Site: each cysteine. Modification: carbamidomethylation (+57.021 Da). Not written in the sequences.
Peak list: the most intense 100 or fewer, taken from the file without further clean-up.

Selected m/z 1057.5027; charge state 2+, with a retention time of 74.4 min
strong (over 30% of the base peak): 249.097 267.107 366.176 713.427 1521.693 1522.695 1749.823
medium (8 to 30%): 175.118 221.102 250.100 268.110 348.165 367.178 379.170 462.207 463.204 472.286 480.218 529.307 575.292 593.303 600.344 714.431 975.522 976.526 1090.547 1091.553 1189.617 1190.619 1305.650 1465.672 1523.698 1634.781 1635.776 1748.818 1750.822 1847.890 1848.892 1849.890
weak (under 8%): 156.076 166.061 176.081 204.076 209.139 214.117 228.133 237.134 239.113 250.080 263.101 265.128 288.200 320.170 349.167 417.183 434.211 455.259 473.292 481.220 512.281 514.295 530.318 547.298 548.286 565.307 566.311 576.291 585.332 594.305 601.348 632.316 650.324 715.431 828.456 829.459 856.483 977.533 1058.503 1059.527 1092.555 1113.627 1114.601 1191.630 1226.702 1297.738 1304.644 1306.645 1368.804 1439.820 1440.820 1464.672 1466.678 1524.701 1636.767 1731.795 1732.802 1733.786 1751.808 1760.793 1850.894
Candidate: EHVNLGCDVDFDIAGPSIR, 0.99
Modifications: only the fixed ones
Monoisotopic mass: 2112.9899 Da
Share of listed intensity explained: 86%
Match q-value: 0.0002
Observed mass: 2112.991 Da
Annotated peaks: [(175.118, "y1"), (288.200, "y2"), (472.286, "y4"), (529.307, "y5"), (600.344, "y6"), (713.427, "y7"), (828.456, "y8"), (975.522, "y9"), (1090.547, "y10"), (1189.617, "y11"), (1304.644, "y12"), (1464.672, "y13"), (1521.693, "y14"), (1634.781, "y15"), (1748.818, "y16"), (1847.890, "y17"), (267.107, "b2"), (366.176, "b3"), (480.218, "b4"), (593.303, "b5"), (650.324, "b6"), (455.259, "y4-NH3"), (512.281, "y5-NH3"), (1731.795, "y16-NH3"), (249.097, "b2-H2O"), (348.165, "b3-H2O"), (462.207, "b4-H2O"), (575.292, "b5-H2O"), (632.316, "b6-H2O"), (239.113, "a2"), (565.307, "a5"), (209.139, "internal-HV-CO"), (214.117, "internal-VN"), (228.133, "internal-NL"), (237.134, "internal-HV"), (263.101, "internal-DF"), (250.100, "b2-H2O 13C"), (268.110, "b2 13C"), (349.167, "b3-H2O 13C"), (367.178, "b3 13C"), (473.292, "y4 13C"), (481.220, "b4 13C"), (566.311, "a5 13C"), (576.291, "b5-H2O 13C"), (594.305, "b5 13C"), (601.348, "y6 13C"), (714.431, "y7 13C"), (715.431, "y7 13C2"), (829.459, "y8 13C"), (976.526, "y9 13C"), (977.533, "y9 13C2"), (1091.553, "y10 13C"), (1092.555, "y10 13C2"), (1190.619, "y11 13C"), (1191.630, "y11 13C2"), (1305.650, "y12 13C"), (1306.645, "y12 13C2"), (1465.672, "y13 13C"), (1466.678, "y13 13C2"), (1522.695, "y14 13C"), (1523.698, "y14 13C2"), (1524.701, "y14 13C3"), (1635.776, "y15 13C"), (1636.767, "y15 13C2"), (1732.802, "y16-NH3 13C"), (1749.823, "y16 13C"), (1750.822, "y16 13C2"), (1848.892, "y17 13C"), (1849.890, "y17 13C2"), (1850.894, "y17 13C3")]

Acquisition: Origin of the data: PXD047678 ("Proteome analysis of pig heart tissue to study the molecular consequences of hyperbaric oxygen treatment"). Biological source: Sus scrofa domesticus. Recorded for this sample: material: heart tissue (left ventricle); treatment: control (normobaric ventilation); extract: Triton X-100 insoluble pellet (myofilaments). The proteins had been digested by trypsin. The peptide ions were fragmented by HCD; the mass spectrometer was Q Exactive.